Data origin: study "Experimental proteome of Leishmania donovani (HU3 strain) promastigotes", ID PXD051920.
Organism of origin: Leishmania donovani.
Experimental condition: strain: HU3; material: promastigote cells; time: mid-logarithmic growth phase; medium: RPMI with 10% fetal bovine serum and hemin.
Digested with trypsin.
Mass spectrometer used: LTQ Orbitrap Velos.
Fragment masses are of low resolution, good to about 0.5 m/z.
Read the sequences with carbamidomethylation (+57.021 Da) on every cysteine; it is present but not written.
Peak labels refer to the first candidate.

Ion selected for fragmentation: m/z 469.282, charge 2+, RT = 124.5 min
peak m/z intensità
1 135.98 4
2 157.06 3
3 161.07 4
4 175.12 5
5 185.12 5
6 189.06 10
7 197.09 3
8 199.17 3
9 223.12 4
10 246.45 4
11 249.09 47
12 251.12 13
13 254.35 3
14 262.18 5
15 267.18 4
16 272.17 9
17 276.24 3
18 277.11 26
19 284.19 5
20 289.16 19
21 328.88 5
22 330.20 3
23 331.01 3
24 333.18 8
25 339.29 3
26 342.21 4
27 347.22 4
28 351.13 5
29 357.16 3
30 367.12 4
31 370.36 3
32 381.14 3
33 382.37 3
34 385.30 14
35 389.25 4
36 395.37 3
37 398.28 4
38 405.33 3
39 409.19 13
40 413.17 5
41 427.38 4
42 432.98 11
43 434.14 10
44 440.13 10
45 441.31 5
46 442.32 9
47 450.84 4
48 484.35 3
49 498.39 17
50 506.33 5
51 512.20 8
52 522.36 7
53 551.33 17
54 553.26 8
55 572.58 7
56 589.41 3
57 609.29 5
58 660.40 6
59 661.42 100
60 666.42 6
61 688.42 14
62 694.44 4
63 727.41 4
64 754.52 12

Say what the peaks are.
y1 175.12; y2 272.17; y3 385.30; y4 498.39; y5 661.42; b2 277.11; b3 440.13; b4 553.26; b5 666.42; a2 249.09

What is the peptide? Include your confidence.
YIYLLPR
How sure: 0.99

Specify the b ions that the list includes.
b2, b3, b4 and b5.